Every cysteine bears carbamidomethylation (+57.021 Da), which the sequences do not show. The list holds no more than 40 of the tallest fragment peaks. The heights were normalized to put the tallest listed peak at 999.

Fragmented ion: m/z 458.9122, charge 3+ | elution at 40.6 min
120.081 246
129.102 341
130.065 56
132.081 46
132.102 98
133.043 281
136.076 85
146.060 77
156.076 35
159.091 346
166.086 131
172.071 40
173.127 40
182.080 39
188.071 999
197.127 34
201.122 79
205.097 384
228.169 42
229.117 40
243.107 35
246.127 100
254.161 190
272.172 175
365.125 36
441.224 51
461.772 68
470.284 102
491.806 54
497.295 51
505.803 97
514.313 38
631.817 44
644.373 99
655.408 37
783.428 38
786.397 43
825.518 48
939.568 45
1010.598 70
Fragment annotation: 205.097 [y1+], 365.125 [y2+], 228.169 [b2+], 655.408 [b6+], 825.518 [b8+], 939.568 [b9+], 470.284 [b9++], 1010.598 [b10+], 505.803 [b10++], 461.772 [b9-NH3++], 497.295 [b10-NH3++], 243.107 [int GNA], 133.043 [imm(C(cam))], 159.091 [imm(W)]
Proposed peptide: KVKIADLGNACW [high, 99%]
Mods: only the fixed ones | Elemental formula: C61H99N17O17S | Calculated monoisotopic mass: 1373.7126 Da | Intensity explained: 34% | Cleavages seen: 6 of 11 | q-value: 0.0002 | Protein: SRSF protein kinase 1 (SRPK1, Q96SB4) | Species: Homo sapiens | Observed mass: 1373.715 Da | Order not shown by the fragments: K1-V2, K3-D6, L7-G8

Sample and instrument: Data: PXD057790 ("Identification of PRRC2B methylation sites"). The sample material stems from Homo sapiens. The sample: strain: HEK 293T; extract: chymotrypsin digest. Peptides were generated by digestion with chymotrypsin. The instrument was Q Exactive, and the fragmentation method was HCD.